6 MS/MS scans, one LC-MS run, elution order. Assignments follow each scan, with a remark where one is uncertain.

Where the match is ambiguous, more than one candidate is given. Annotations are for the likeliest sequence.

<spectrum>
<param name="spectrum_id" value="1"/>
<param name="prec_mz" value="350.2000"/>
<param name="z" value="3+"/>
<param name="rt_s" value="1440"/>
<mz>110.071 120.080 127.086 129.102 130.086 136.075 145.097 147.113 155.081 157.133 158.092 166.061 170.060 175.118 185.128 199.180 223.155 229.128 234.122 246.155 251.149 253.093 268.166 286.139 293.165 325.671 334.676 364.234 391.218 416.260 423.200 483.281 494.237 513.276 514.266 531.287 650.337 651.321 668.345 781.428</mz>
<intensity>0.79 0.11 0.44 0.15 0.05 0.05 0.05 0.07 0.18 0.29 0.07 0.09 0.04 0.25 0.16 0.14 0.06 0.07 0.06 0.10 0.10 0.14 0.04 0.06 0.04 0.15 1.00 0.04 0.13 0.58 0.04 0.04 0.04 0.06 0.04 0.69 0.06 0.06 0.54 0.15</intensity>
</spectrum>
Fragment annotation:
334.676	y(6)^2+
110.071	Imm-H
531.287	y(5)
416.260	y(4)
668.345	y(6)
127.086	a(2)
157.133	internal AL-28
175.118	y(1)
155.081	b(2)
185.128	internal AL
325.671	y(6)-18^2+
781.428	y(7)
253.093	internal HD
391.218	y(7)^2+
251.149	internal IH
246.155	y(2)
158.092	y(1)-17
229.128	y(2)-17
650.337	y(6)-18
651.321	y(6)-17
513.276	y(5)-18
286.139	internal DGL
223.155	internal IH-28
268.166	b(3)
483.281	y(9)^2+
423.200	internal IHDG
364.234	internal LIH
Possible identities:
- T(-h2o)ALIHDGLAR [0.90]

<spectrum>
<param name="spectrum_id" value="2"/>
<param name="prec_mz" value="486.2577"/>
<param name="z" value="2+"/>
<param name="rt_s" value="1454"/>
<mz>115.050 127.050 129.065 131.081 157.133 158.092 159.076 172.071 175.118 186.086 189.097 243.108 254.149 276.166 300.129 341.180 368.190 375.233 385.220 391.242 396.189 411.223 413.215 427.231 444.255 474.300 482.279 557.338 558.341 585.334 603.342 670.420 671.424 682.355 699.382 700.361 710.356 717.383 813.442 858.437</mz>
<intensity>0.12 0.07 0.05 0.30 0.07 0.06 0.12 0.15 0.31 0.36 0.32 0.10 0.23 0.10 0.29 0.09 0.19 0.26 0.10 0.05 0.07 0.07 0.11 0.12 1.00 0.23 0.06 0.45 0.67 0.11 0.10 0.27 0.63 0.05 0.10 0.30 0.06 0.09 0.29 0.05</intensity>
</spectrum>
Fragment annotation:
175.118	y(1)
131.081	a(2)
700.361	y(6)
813.442	y(7)
375.233	y(3)
474.300	y(4)
254.149	b(3)-18
159.076	b(2)
585.334	y(5)-18
276.166	y(2)
603.342	y(5)
158.092	y(1)-17
682.355	y(6)-18
Possible identities:
- SAIN(-nh3)EVVTR [0.70]

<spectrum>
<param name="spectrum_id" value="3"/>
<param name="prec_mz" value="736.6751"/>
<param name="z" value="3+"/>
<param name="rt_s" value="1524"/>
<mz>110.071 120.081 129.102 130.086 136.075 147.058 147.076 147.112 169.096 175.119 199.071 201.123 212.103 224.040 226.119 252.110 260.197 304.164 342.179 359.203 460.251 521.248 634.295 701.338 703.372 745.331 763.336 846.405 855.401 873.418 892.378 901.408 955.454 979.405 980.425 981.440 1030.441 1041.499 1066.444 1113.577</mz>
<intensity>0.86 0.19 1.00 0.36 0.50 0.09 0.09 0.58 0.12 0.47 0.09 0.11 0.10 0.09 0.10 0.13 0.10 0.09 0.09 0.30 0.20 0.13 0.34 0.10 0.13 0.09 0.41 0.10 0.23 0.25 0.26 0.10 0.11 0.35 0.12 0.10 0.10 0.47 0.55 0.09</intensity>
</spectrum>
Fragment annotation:
110.071	Imm-H
1066.444	y(9)
136.075	Imm-Y
175.119	y(1)
1041.499	b(10)
763.336	y(6)
979.405	y(8)
634.295	y(5)
359.203	y(3)
892.378	y(7)
873.418	b(8)
855.401	b(8)-18
460.251	y(4)
521.248	b(10)^2+
169.096	internal PA
342.179	y(3)-17
745.331	y(6)-18
Possible identities:
- VYELHGSSPAVSSEEC[+71.0371]TPSR picked at isotope +2 [0.90]

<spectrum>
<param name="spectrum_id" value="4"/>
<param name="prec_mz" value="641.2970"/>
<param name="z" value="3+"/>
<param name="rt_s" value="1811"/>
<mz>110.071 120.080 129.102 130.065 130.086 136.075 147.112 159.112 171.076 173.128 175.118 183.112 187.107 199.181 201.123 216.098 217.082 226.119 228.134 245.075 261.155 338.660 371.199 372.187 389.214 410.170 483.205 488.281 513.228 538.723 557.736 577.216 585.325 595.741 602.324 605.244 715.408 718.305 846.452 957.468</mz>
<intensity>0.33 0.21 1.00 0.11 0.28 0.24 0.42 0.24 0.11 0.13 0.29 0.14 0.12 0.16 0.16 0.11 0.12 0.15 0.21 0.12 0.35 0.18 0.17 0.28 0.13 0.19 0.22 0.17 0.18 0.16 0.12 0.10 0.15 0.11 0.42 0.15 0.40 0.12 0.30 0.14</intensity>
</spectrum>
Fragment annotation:
129.102	y(1)-18
147.112	y(1)
602.324	y(5)
715.408	y(6)
261.155	y(2)
846.452	y(7)
130.086	y(1)-17
372.187	y(3)-17
228.134	internal LN
410.170	b(7)^2+
488.281	y(4)
538.723	b(9)^2+
605.244	b(5)
957.468	y(8)-17
389.214	y(3)
217.082	internal DE-28
245.075	internal DE
Possible identities:
- MS(-h2o)M(ox)KEVDEQMLNVQNK [0.30]
- M(ox)S(-h2o)MKEVDEQMLNVQNK [0.30]
- M(ox)SMKE(-h2o)VDEQMLNVQNK [0.20]
- M(ox)SMKEVD(-h2o)EQMLNVQNK [0.10]
The fragments leave the site open.

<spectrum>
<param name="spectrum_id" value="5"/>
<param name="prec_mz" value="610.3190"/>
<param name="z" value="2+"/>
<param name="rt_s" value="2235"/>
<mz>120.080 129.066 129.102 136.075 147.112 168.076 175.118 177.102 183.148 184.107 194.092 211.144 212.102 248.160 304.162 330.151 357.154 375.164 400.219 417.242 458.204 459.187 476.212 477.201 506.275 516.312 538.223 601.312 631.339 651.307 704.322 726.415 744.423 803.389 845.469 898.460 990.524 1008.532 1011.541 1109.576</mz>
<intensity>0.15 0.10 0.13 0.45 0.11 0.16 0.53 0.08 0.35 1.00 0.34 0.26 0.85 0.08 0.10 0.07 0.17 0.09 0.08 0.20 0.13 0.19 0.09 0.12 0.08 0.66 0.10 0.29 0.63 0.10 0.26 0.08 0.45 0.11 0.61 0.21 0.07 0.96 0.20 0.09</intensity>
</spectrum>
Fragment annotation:
184.107	a(2)
1008.532	y(8)
212.102	b(2)
516.312	y(4)
631.339	y(5)
845.469	y(7)
175.118	y(1)
136.075	Imm-Y
744.423	y(6)
194.092	b(2)-18
601.312	prec-18^2+
704.322	b(6)
898.460	b(8)-18
417.242	y(3)
459.187	b(4)-17
357.154	b(3)-18
458.204	b(4)-18
803.389	b(7)
304.162	y(2)
476.212	b(4)
375.164	b(3)
400.219	y(3)-17
726.415	y(6)-18
990.524	y(8)-18
Possible identities:
- QT(-h2o)YTLDVLER [0.85]

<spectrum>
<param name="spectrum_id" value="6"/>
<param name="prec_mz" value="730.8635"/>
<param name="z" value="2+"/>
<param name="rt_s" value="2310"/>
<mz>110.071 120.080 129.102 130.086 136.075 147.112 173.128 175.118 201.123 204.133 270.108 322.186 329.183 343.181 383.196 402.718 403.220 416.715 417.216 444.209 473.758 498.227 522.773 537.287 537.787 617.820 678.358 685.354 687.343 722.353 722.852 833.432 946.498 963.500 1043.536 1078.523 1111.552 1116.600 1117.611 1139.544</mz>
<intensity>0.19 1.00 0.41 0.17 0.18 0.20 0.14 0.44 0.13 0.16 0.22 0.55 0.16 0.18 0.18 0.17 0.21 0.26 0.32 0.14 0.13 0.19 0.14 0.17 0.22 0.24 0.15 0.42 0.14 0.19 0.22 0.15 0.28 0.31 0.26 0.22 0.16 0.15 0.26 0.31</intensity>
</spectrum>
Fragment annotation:
120.080	Imm-F
322.186	y(2)
175.118	y(1)
1139.544	b(9)
963.500	y(7)
617.820	y(9)^2+
1078.523	y(8)
722.852	prec-17^2+ M+1
722.353	prec-17^2+
498.227	b(4)
1111.552	a(9)
678.358	y(5)
Possible identities:
- PERDWVLNEFR [0.99]

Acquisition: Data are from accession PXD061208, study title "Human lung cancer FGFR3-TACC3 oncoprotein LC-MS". Sample: Homo sapiens. Conditions of this sample: strain: A549; material: cell lysate immunoprecipitate; genotype: FGFR3 overexpression; extract: anti-FLAG immunoprecipitation. Digestion enzyme: trypsin. The mass spectrometer used was Orbitrap Exploris 480, with HCD as the fragmentation method.